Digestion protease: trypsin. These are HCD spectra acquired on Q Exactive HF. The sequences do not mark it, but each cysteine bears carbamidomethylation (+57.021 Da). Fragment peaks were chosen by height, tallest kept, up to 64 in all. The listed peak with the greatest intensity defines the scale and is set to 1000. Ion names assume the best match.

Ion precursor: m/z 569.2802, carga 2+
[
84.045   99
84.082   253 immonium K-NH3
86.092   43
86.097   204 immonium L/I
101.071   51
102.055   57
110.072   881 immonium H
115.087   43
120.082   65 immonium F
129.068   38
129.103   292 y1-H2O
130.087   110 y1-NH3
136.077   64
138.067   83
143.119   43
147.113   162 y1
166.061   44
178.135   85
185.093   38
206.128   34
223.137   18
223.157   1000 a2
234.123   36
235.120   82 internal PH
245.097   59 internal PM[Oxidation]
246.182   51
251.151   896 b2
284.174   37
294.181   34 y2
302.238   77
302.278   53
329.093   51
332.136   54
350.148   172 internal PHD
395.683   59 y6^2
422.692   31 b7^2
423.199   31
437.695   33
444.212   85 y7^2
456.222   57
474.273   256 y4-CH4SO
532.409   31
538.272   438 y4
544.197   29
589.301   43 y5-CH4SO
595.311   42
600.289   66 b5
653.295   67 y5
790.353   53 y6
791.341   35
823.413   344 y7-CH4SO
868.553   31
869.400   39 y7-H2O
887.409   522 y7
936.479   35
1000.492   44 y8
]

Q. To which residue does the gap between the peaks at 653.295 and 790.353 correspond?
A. The match is histidine (H): gap 137.058, residue mass 137.059.

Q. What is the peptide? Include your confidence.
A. HLPHDPM[Oxidation]FK (99%)

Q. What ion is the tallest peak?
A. For m/z 223.157, the assignment is a2: the first 2 residues (HL), charge 1+, minus CO.